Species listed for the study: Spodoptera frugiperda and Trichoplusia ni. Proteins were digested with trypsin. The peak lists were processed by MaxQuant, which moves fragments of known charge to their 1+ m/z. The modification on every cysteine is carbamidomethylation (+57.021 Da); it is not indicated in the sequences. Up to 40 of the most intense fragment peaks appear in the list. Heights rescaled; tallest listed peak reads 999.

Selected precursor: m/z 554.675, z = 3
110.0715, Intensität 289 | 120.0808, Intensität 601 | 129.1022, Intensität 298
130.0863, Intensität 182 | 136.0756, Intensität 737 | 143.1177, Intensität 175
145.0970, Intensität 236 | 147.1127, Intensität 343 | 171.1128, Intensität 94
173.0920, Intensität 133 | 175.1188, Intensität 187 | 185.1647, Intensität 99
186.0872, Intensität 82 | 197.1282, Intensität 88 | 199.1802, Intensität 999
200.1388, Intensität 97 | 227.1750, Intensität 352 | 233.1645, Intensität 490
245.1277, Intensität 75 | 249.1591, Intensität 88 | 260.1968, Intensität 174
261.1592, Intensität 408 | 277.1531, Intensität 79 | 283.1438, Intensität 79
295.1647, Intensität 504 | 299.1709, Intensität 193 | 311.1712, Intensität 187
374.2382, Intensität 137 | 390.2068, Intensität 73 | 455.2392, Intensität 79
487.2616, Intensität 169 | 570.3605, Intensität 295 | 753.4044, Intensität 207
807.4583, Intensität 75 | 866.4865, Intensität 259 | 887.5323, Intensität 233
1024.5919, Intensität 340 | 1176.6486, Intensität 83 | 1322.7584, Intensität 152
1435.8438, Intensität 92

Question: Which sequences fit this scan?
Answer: LLIGQLHGFLPVNIK
Estimated confidence: 99%

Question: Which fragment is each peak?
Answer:
m/z 199.1802: a2+
m/z 120.0808: imm(F)
m/z 233.1645: internal-FL-CO
m/z 261.1592: internal-FL
m/z 227.1750: b2+
m/z 147.1127: y1+
m/z 1024.5919: y9+
m/z 129.1022: y1-H2O+
m/z 570.3605: y5+
m/z 110.0715: imm(H)
m/z 887.5323: y8+
m/z 299.1709: internal-IGQ
m/z 311.1712: internal-PVN
m/z 130.0863: y1-NH3+
m/z 143.1177: internal-IG-CO
m/z 260.1968: y2+
m/z 1322.7584: y12+
m/z 374.2382: y3+
m/z 171.1128: internal-IG
m/z 1435.8438: y13+
m/z 197.1282: internal-PV
m/z 186.0872: internal-GQ
m/z 455.2392: internal-LHGF

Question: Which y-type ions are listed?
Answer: y1, y2, y3, y5, y8, y9, y12 and y13.

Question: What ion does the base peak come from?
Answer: m/z 199.1802 is identified as a2+, representing the first 2 residues (LL), charge 1+, minus CO.